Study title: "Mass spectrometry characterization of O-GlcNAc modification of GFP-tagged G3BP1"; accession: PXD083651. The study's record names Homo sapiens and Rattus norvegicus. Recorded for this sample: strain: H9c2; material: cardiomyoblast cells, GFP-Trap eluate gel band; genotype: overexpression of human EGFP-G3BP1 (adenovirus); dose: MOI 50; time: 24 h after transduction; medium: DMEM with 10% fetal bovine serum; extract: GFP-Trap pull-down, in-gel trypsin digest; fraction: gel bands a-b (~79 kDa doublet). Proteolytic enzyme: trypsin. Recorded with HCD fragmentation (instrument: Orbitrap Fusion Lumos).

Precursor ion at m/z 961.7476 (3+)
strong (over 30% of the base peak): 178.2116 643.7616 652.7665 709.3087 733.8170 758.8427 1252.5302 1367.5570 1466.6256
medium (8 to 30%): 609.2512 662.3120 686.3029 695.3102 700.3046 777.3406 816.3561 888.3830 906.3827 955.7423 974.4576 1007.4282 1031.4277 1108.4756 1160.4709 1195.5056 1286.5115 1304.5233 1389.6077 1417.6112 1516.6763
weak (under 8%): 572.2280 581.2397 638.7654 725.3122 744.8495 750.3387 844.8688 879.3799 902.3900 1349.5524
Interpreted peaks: 662.31 is y5; 777.34 is y6; 906.38 is y7; 1007.43 is y8; 1108.48 is y9; 1195.51 is y10; 1252.53 is y11; 1367.56 is y12; 1466.63 is y13; 733.82 is y13++; 902.39 is b7; 1031.43 is b8; 1160.47 is b9; 609.25 is b10++; 1304.52 is b11; 652.77 is b11++; 1417.61 is b12; 709.31 is b12++; 1516.68 is b13; 758.84 is b13++; 816.36 is b14++; 844.87 is b15++; 888.38 is b16++; 1349.55 is y12-H2O; 572.23 is b9-NH3++; 1286.51 is b11-H2O; 643.76 is b11-H2O++; 700.30 is b12-H2O++; 879.38 is b16-H2O++; 1389.61 is a12; 955.74 is p-H2O+++
Interpretation: KREDDEEEEGSIVN(+0.98)GSTTEDEEQTR
Certainty: near certain
Other candidates: n/a
Chemical formula: C112H179N33O56; Mass error: +1.3 ppm; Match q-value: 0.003; Precursor neutral mass: 2882.221 Da; Order not shown by the fragments: K1-E7, E21-R25